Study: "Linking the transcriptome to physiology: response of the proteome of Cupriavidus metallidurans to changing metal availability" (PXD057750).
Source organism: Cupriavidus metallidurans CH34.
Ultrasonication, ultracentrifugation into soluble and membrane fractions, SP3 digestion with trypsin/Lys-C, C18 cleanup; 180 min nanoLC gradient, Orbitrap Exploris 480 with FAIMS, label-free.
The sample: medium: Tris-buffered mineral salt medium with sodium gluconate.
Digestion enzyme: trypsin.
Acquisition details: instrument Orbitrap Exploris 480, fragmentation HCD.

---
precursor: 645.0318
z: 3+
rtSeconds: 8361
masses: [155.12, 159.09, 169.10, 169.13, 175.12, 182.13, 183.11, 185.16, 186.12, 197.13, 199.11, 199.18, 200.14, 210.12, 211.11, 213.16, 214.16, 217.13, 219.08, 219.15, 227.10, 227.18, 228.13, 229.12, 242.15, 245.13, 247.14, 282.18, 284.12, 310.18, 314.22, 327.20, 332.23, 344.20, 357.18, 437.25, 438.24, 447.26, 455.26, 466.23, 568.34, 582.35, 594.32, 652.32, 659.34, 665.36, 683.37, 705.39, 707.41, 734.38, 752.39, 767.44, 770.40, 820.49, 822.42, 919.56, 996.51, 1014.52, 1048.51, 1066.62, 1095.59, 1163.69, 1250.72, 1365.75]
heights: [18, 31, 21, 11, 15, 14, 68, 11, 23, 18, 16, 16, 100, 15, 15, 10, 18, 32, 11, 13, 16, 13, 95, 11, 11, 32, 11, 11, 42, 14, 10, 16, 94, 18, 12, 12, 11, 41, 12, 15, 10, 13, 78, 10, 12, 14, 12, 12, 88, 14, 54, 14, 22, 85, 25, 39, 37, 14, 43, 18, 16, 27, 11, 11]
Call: QVVQLDSPFVLLFDKK[Carbamidomethyl], probability 0.50; or QVVQLDSPFVLLFDK[Carbamidomethyl]K, probability 0.20
Neutral mass: 1932.074 Da
Fragment ions under the best match: 332.23 is y(2), 447.26 is y(3), 594.32 is y(4), 707.41 is y(5), 820.49 is y(6), 919.56 is y(7), 1066.62 is y(8), 1163.69 is y(9), 582.35 is y(9)²⁺, 1250.72 is y(10), 1365.75 is y(11), 228.13 is b(2), 327.20 is b(3), 455.26 is b(4), 568.34 is b(5), 683.37 is b(6), 770.40 is b(7), 1014.52 is b(9), 186.12 is y(1)-H2O, 314.22 is y(2)-H2O, 210.12 is b(2)-H2O, 211.11 is b(2)-NH3, 310.18 is b(3)-NH3, 437.25 is b(4)-H2O, 438.24 is b(4)-NH3, 665.36 is b(6)-H2O, 752.39 is b(7)-H2O, 996.51 is b(9)-H2O, 1095.59 is b(10)-H2O, 200.14 is a(2), 185.16 is internal-VL-CO, 199.18 is internal-LL-CO, 213.16 is internal-VL, 214.16 is internal-QL-CO, 217.13 is internal-PF-CO, 219.15 is internal-FV-CO, 227.18 is internal-LL, 229.12 is internal-LD, 242.15 is internal-QL, 245.13 is internal-PF, 247.14 is internal-FV, 344.20 is internal-PFV, 357.18 is internal-QLD